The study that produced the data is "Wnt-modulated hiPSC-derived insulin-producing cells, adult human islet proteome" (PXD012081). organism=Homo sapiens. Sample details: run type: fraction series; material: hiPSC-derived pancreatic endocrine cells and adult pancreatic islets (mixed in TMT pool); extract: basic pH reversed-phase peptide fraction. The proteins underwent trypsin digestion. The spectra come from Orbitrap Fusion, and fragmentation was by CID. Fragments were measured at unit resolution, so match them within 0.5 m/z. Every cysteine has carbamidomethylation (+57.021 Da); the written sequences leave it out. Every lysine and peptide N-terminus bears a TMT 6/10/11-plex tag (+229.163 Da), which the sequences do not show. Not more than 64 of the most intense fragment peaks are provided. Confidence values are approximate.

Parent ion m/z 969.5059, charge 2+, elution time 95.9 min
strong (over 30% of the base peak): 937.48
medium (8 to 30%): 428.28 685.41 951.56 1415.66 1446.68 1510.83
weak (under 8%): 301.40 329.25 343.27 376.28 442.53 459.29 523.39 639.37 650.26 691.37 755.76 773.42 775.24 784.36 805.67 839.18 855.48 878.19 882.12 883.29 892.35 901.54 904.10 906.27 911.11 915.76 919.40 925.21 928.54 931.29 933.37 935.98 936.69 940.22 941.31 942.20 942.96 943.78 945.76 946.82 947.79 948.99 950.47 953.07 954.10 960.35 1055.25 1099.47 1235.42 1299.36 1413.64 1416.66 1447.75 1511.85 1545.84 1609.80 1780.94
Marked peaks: 329.25 [b1], 376.28 [y1], 428.28 [b2], 523.39 [y2], 639.37 [b4], 755.76 [y12(2+)], 855.48 [a6], 950.47 [y7-H2O], 1099.47 [b8], 1415.66 [b12], 1416.66 [b12+i], 1510.83 [y12], 1511.85 [y12+i], 1609.80 [y13]
Call: VVPNPFSESGGDM[Oxidation]K
How sure: 99%
Formula: C79[13C]8H138N18[15N]2O27S; Calculated mass: 1936.9970 Da; Bond coverage: 6 of 13; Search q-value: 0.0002; Protein: DNA ligase 3 (LIG3, P49916); Location: 122-135; Observed mass: 1936.997 Da; Order not shown by the fragments: P3-N4, P5-E8, S9-D12